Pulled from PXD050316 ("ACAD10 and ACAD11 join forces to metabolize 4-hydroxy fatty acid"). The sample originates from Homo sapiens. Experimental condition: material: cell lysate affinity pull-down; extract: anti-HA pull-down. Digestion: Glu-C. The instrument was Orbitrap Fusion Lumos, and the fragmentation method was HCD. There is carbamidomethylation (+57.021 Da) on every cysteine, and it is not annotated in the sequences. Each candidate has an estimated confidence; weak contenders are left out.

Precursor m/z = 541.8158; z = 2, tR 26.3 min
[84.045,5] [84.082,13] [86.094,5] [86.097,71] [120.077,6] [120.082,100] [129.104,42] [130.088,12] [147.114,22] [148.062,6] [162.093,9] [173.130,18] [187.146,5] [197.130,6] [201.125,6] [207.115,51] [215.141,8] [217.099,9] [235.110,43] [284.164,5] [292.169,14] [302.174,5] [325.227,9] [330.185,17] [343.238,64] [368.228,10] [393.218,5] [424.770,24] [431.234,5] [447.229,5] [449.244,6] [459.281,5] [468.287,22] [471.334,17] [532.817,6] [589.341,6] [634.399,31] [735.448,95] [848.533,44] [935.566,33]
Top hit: FSITYKPVK, probability 0.99
Formula: C53H83N11O13 | Monoisotopic mass: 1081.6172 Da | Mass error: -0.1 ppm | Explained intensity: 95% | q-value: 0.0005 | Source protein: Small ribosomal subunit protein uS19 (RPS15, P62841) | Taxon: Homo sapiens | Cleavage: one end was not made by the enzyme
Interpreted peaks:
m/z 120.082: Imm-F
m/z 735.448: y6
m/z 86.097: Imm-L/I
m/z 343.238: y3
m/z 207.115: a2
m/z 848.533: y7
m/z 235.110: b2
m/z 129.104: y1-H2O
m/z 935.566: y8
m/z 634.399: y5
m/z 424.770: y7(2+)
m/z 147.114: y1
m/z 468.287: y8(2+)
m/z 173.130: internal SI-CO
m/z 471.334: y4
m/z 330.185: b3-H2O
m/z 292.169: internal YK
m/z 84.082: Imm-K-NH3
m/z 130.088: y1-NH3
m/z 368.228: y6(2+)
m/z 325.227: y3-H2O
m/z 217.099: b2-H2O
m/z 215.141: internal IT
m/z 201.125: internal SI
m/z 197.130: internal PV
m/z 532.817: parent-H2O(2+)
m/z 449.244: b4
m/z 459.281: y8-H2O(2+)
m/z 431.234: b4-H2O
m/z 302.174: internal SIT
m/z 393.218: internal TYK
m/z 187.146: internal IT-CO
m/z 284.164: internal SIT-H2O